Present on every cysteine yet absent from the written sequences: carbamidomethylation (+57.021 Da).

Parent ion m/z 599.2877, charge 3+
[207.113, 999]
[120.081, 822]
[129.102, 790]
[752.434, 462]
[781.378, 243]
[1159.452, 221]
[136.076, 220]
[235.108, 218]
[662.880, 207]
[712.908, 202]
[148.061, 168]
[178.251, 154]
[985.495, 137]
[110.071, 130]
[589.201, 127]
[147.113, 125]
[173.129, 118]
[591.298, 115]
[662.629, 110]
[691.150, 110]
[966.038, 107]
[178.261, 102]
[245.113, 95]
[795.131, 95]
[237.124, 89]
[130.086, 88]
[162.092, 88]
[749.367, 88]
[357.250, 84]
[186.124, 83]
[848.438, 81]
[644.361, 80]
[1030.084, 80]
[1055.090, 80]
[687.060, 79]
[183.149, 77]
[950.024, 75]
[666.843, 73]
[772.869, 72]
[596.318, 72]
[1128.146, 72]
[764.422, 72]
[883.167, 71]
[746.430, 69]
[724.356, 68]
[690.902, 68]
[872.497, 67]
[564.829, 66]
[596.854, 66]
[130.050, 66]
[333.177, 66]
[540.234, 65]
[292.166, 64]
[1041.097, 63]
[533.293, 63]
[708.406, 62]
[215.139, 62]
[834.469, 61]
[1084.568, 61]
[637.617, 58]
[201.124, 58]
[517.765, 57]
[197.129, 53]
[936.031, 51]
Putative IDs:
  SFNDTFVHVTDLSGKE - near certain
Elemental formula: C79H118N20O28
Monoisotopic mass: 1794.8424 Da
Matched intensity: 38%
Bonds covered: 10 of 15
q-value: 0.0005
Species: Homo sapiens
Stretches of unproven order: S1-F2, T5-F6, T10-D11, L12-S13, G14-K15
Ion assignments:
110.071	immonium H
120.081	immonium F
130.050	y1-H2O
148.061	y1
207.113	a2
235.108	b2
333.177	y3
533.293	y5
666.843	y12++
724.356	y13++
749.367	y7
772.869	y14-NH3++
781.378	y14++
848.438	y8
985.495	y9
1084.568	y10

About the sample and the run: In terms of species, the sample is from Homo sapiens. HA/SBP-tagged ACAD10 affinity-purified from HepG2 lysate with anti-HA or streptavidin beads; S-Trap digestion with trypsin/LysC; nano-LC reversed-phase C18 gradient; Orbitrap Fusion Lumos DDA with HCD, Orbitrap MS1/MS2; Proteome Discoverer Sequest search. Sample conditions: material: cell lysate affinity pull-down; extract: anti-HA pull-down. Run on Orbitrap Fusion Lumos, fragmented with HCD.